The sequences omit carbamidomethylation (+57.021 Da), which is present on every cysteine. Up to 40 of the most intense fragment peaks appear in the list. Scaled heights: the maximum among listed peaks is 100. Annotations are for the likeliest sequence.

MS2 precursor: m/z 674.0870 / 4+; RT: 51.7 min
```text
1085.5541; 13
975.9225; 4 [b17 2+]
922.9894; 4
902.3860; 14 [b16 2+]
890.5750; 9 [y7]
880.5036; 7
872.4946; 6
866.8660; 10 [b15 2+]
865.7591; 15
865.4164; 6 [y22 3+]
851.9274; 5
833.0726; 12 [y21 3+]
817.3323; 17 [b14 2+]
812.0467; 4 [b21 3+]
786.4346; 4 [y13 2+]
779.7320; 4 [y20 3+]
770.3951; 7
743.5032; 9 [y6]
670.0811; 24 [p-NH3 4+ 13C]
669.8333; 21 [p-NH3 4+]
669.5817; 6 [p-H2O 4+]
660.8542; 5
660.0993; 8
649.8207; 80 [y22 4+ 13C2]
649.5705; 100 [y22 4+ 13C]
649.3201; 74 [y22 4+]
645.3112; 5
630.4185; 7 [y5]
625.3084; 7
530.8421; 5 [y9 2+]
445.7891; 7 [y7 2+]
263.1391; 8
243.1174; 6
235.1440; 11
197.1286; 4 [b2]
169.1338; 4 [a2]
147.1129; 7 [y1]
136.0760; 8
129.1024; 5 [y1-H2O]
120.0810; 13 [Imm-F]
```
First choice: VPCNTMFGSQHQMDVAFLEKLIK [99%]
Chemical formula: C119H189N31O34S3 | Calculated monoisotopic mass: 2692.3175 Da | Precursor error: +0.5 ppm | Backbone bonds with an ion: 11 of 22

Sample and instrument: Sample details: run type: standard. The spectra were recorded with HCD fragmentation. Origin: chemical peptide synthesis.